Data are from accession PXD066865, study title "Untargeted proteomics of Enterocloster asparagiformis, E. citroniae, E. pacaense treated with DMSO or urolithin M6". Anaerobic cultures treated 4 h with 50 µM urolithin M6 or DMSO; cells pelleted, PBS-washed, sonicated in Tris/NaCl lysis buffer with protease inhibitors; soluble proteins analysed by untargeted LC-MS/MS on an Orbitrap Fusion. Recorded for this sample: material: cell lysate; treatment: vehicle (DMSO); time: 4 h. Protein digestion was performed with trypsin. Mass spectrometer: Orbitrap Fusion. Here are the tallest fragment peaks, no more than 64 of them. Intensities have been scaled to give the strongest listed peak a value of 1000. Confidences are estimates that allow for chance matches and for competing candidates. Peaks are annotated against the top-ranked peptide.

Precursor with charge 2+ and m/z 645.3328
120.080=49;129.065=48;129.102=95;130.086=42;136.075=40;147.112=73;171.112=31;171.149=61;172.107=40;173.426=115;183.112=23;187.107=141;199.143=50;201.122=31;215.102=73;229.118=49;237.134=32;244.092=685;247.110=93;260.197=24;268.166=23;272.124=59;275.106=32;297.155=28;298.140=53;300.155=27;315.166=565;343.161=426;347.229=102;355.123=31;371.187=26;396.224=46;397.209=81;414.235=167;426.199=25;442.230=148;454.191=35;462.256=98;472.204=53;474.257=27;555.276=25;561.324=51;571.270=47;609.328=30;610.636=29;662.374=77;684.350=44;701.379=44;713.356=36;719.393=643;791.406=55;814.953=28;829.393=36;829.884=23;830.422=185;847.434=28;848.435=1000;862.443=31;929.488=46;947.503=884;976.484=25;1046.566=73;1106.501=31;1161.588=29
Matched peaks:
147.112 y1
260.197 y2
347.229 y3
462.256 y4
561.324 y5
662.374 y6
719.393 y7
848.435 y8
947.503 y9
474.257 y9²⁺
1046.566 y10
1161.588 y11
129.065 b2
244.092 b3
343.161 b4
442.230 b5
571.270 b6
129.102 y1-H2O
130.086 y1-NH3
701.379 y7-H2O
830.422 y8-H2O
929.488 y9-H2O
315.166 a4
414.235 a5
171.149 internal-VV-CO
183.112 internal-TV-H2O
187.107 internal-DV-CO
199.143 internal-VV
201.122 internal-TV
215.102 internal-DV
229.118 internal-VE
272.124 internal-GDV
Assignment: AGDVVEGTVDSLK (low, 50%); else AGDVVEGTVDSIK (low, 50%)
The sequence fits with Ile and with Leu.
Measured neutral mass: 1288.651 Da